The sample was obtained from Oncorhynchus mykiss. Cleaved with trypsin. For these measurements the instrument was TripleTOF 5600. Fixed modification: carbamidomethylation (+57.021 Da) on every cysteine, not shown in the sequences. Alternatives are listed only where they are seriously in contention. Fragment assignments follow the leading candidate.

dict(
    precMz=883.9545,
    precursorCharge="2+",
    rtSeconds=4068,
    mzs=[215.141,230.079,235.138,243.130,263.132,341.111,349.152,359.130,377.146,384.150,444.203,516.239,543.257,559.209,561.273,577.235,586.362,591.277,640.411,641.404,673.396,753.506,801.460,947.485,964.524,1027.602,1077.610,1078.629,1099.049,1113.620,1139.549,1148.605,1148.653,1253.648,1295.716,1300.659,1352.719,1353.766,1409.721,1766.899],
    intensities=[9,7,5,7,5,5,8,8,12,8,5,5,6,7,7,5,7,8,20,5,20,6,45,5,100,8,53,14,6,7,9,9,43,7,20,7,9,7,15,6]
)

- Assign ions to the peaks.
  586.362	y5+
673.396	y6+
801.460	y7+
964.524	y8+
1077.610	y9+
1148.653	y10+
1295.716	y11+
1352.719	y12+
243.130	b2+
947.485	y8-NH3+
215.141	a2+
230.079	int(DGG)
377.146	int(DGGF)

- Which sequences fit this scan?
  LEDGGFALYQSNAILR
How sure: very strong, 99%

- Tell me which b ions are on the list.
  b2.

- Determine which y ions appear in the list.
  y5, y6, y7, y8, y9, y10, y11 and y12.

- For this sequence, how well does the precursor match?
  The calculated m/z equals 883.9572; accordingly, the error equals -3.1 ppm.